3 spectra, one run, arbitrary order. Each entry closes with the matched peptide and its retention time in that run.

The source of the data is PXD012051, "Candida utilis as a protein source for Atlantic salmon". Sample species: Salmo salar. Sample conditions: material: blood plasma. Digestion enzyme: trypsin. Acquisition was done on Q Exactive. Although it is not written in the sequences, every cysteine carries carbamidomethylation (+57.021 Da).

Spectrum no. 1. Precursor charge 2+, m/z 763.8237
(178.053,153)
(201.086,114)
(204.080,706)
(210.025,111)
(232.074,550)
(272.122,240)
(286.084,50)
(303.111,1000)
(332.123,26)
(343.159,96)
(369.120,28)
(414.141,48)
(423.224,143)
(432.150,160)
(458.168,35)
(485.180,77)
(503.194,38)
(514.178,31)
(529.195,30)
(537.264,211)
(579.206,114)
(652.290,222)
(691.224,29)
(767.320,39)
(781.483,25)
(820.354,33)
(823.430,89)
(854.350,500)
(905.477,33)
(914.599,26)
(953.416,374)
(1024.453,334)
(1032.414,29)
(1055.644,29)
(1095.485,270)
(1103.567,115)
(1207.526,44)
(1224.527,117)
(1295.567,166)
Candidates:
* CAAEAAVSDDNFEK (0.99)
Fragment ions:
423.224	y_3
537.264	y_4
652.290	y_5
767.320	y_6
854.350	y_7
953.416	y_8
1024.453	y_9
1095.485	y_10
1224.527	y_11
1295.567	y_12
232.074	b_2
303.111	b_3
432.150	b_4
503.194	b_5
414.141	b_4-H2O
485.180	b_5-H2O
204.080	a_2
201.086	internal-AE
272.122	internal-AAE
343.159	internal-AAEA
Retention time: 45.7 min

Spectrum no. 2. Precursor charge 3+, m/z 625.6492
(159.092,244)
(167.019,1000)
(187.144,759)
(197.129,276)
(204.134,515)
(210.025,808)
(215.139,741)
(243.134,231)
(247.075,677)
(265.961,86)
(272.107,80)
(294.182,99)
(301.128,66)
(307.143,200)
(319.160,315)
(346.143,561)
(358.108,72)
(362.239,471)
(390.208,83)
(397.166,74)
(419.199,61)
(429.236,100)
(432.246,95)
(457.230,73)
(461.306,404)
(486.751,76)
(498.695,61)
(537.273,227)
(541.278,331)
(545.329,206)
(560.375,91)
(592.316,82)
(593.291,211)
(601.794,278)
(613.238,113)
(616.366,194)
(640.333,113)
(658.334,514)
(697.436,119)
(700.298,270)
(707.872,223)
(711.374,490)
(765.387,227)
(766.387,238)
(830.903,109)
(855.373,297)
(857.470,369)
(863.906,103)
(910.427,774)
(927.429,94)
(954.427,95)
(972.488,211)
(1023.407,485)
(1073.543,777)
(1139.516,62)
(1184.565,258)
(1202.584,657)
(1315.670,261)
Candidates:
* LTMDVLETDCHVVSKK (0.99)
Fragment ions:
362.239	y_3
461.306	y_4
560.375	y_5
697.436	y_6
857.470	y_7
429.236	y_7 2+
972.488	y_8
486.751	y_8 2+
1073.543	y_9
537.273	y_9 2+
1202.584	y_10
601.794	y_10 2+
1315.670	y_11
658.334	y_11 2+
707.872	y_12 2+
765.387	y_13 2+
830.903	y_14 2+
215.139	b_2
1184.565	y_10-H2O
197.129	b_2-H2O
187.144	a_2
243.134	internal-LE
247.075	internal-MD
346.143	internal-MDV
397.166	internal-CHV
457.230	internal-DVLE
Retention time: 57.3 min

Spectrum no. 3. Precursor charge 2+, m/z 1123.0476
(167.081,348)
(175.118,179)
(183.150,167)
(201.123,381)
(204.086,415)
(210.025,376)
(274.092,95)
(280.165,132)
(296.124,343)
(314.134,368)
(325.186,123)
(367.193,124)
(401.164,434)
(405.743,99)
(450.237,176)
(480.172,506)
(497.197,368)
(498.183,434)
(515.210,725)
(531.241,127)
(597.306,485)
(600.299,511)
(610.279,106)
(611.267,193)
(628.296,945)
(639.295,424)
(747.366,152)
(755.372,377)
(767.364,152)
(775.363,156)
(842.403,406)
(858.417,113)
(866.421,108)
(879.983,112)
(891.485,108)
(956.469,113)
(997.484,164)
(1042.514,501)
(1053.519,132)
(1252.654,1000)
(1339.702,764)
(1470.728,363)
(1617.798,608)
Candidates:
* PSESNIFMSPISISSAFAMTK (0.99)
Fragment ions:
450.237	y_4
597.306	y_5
755.372	y_7
842.403	y_8
1042.514	y_10
1252.654	y_12
1339.702	y_13
1470.728	y_14
1617.798	y_15
314.134	b_3
401.164	b_4
515.210	b_5
628.296	b_6
775.363	b_7
167.081	b_2-H2O
296.124	b_3-H2O
497.197	b_5-H2O
498.183	b_5-NH3
610.279	b_6-H2O
611.267	b_6-NH3
600.299	a_6
747.366	a_7
201.123	internal-IS
Retention time: 129.5 min